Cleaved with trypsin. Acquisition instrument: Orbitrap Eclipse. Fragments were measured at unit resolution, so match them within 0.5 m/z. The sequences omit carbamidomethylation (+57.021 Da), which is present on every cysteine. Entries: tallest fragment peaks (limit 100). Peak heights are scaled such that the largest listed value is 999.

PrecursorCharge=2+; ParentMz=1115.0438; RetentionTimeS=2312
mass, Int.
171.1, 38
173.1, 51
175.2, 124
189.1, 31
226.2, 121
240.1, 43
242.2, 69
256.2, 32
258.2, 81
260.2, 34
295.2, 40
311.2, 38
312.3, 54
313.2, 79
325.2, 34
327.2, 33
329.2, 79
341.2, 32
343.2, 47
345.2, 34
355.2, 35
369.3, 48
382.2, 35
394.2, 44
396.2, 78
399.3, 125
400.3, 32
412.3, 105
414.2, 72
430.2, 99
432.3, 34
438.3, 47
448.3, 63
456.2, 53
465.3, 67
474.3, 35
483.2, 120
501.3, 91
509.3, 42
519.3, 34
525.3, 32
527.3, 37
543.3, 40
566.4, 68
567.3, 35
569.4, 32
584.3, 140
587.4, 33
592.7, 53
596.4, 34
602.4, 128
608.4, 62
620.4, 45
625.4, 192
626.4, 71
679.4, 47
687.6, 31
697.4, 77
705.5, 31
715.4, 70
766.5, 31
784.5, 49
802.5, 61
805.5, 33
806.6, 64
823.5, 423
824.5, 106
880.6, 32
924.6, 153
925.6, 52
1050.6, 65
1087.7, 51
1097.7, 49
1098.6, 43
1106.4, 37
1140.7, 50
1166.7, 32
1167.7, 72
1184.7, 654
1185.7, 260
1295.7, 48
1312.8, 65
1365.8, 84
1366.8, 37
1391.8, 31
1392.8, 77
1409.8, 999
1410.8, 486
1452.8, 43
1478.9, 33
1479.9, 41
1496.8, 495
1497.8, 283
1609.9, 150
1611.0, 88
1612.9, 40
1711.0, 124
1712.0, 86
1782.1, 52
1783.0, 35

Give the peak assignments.
175.2 is y1, 312.3 is y2, 399.3 is y3, 625.4 is y5, 823.5 is y7, 924.6 is y8, 1087.7 is y9, 1184.7 is y10, 1312.8 is y11, 1409.8 is y12, 1496.8 is y13, 1609.9 is y14, 1711.0 is y15, 1782.1 is y16, 189.1 is b2, 448.3 is b5, 519.3 is b6, 620.4 is b7, 295.2 is y2-NH3, 382.2 is y3-NH3, 608.4 is y5-NH3, 1166.7 is y10-H2O, 1167.7 is y10-NH3, 1295.7 is y11-NH3, 1391.8 is y12-H2O, 1392.8 is y12-NH3, 1478.9 is y13-H2O, 1479.9 is y13-NH3, 171.1 is b2-H2O, 258.2 is b3-H2O, 329.2 is b4-H2O, 430.2 is b5-H2O, 501.3 is b6-H2O, 602.4 is b7-H2O, 715.4 is b8-H2O, 802.5 is b9-H2O, 400.3 is y3 isotope, 626.4 is y5 isotope, 824.5 is y7 isotope, 925.6 is y8 isotope, 1185.7 is y10 isotope, 1410.8 is y12 isotope, 1497.8 is y13 isotope, 1611.0 is y14 isotope, 1712.0 is y15 isotope, 1783.0 is y16 isotope

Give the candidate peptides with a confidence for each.
STSATATLSPQPYTPTPESHR, probability 99%